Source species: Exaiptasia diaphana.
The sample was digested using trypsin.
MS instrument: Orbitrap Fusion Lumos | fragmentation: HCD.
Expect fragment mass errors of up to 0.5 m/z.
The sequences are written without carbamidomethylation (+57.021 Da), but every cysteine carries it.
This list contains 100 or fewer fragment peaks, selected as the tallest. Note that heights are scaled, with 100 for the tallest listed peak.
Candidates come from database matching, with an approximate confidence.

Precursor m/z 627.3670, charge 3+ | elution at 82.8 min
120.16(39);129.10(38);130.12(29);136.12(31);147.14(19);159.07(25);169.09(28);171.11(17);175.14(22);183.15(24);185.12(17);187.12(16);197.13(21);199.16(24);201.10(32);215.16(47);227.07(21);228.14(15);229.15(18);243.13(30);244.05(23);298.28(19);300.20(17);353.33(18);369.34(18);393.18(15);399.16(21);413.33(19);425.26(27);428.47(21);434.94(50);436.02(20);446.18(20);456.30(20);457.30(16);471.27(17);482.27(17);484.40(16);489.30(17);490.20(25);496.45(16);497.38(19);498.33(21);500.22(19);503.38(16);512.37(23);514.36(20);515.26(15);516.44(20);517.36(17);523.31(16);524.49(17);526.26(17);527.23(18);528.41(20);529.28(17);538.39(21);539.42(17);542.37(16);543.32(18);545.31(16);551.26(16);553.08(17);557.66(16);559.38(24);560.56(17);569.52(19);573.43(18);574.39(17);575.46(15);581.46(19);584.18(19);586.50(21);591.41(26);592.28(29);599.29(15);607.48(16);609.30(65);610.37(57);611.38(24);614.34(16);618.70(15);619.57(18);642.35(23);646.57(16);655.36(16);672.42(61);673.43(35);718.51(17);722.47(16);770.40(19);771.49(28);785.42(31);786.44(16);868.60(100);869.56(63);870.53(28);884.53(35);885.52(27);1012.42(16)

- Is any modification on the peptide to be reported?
  None.

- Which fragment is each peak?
  129.10 y1-18, 147.14 y1, 159.07 imm W, 215.16 a2, 243.13 b2, 393.18 b6^2, 434.94 y8^2, 542.37 y5-17, 559.38 y5, 655.36 y6-17 or b5-17, 672.42 y6, 673.43 y6+i, 771.49 y7, 785.42 b6, 786.44 b6+i, 868.60 y8, 869.56 y8+i, 884.53 b7

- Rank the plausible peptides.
  LEWKDLVQPVIDLALK [firm, 99%]